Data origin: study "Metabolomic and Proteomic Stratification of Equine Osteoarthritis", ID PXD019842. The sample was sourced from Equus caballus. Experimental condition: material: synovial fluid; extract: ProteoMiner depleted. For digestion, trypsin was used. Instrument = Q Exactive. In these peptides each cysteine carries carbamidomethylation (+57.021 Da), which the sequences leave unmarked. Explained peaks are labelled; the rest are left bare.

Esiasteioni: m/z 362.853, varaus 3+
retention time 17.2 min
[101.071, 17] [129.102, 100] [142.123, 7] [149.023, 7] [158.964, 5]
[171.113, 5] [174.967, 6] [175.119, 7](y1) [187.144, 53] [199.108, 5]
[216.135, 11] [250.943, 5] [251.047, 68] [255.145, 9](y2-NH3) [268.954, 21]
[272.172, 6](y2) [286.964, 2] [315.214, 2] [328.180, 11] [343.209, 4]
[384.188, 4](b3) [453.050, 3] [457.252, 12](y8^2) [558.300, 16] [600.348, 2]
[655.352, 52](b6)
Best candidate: [Acetyl]-MPLSALCPR
Est. probability: 98%
Not ruled out: none
Molecular formula: C46H79N13O13S2
Explained intensity: 20%
Organism: Equus caballus
Precursor neutral mass: 1085.537 Da
Order taken from the database: P2-L3, S4-L6